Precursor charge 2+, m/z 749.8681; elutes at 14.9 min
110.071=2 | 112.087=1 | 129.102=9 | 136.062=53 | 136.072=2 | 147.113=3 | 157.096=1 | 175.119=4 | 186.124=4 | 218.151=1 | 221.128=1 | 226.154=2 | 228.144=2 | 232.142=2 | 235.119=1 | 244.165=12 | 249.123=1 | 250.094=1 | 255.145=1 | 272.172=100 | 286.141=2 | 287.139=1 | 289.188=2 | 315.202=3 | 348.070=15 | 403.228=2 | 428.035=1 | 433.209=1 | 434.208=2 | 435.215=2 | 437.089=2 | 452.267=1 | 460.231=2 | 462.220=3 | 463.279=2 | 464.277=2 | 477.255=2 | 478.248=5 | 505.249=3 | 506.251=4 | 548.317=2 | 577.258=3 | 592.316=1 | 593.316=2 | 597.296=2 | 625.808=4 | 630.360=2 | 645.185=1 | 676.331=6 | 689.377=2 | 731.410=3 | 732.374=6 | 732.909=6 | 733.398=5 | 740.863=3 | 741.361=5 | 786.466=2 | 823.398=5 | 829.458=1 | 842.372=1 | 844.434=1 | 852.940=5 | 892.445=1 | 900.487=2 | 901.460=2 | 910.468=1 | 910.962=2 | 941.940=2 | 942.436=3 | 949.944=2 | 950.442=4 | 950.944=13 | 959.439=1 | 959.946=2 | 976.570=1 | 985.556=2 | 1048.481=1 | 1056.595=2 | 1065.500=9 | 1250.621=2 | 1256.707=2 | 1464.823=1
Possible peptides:
* FTGKNQFVDTEGR: 90%
Chemical formula: C65H99N19O22; Calculated monoisotopic mass: 1497.7212 Da; Precursor mass error: +0.3 ppm; Cleavages seen: 8 of 12; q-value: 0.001; Precursor neutral mass: 1497.722 Da; Cleavage: one end was not made by the enzyme; Order taken from the database: F1-T2, N5-Q6, D9-E11
Interpreted peaks:
* 112.087 = Imm-R-NH3
* 175.119 = y1
* 221.128 = a2
* 232.142 = y2
* 249.123 = b2
* 577.258 = y5
* 597.296 = y10++
* 625.808 = y11++
* 676.331 = b6
* 740.863 = precursor-H2O++
* 741.361 = precursor-NH3++
* 823.398 = b7
* 1048.481 = y9-NH3
* 1065.500 = y9
* 1250.621 = y11

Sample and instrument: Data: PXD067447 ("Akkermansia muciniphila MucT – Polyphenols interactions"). Sample origin: Akkermansia muciniphila ATCC BAA-835. Sample conditions: strain: MucT (ATCC BAA-835); material: cells; medium: basal medium; treatment: vehicle control; time: 21 h. Proteins were subjected to digestion with trypsin. For these measurements the instrument was Orbitrap Exploris 480 and fragmentation was done by HCD.